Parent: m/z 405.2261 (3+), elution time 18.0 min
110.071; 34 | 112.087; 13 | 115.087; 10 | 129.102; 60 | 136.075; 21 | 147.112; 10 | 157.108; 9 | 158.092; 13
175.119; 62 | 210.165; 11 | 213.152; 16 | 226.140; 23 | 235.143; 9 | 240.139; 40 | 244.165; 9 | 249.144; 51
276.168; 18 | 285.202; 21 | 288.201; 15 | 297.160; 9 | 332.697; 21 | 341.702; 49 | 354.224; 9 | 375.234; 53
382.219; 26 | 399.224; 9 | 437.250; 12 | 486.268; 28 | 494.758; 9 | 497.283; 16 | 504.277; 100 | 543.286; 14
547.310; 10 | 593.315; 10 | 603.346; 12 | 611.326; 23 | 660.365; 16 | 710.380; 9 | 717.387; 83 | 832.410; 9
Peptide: RKPN(+0.98)GGVESLR
Assignment confidence: 98%
Chemical formula: C50H88N18O17; Calculated monoisotopic mass: 1212.6575 Da; Explained intensity: 61%; Cleavages seen: 9 of 10; Precursor neutral mass: 1212.656 Da; Stretches of unproven order: R1-K2
Identified fragments: 504.28 (y4), 717.39 (y7), 175.12 (y1), 375.23 (y3), 249.14 (b4++), 240.14 (b4-H2O++), 486.27 (y4-H2O), 611.33 (b6), 285.20 (b2), 497.28 (b4), 660.37 (y6), 288.20 (y2), 158.09 (y1-NH3), 112.09 (immonium R-NH3), 603.35 (y5), 593.32 (b6-H2O), 399.22 (precursor-H2O+++), 297.16 (b6-H2O++), 157.11 (y1-H2O), 832.41 (y8)

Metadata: Proteins were digested with trypsin. What were the spectra measured on? Q Exactive HF.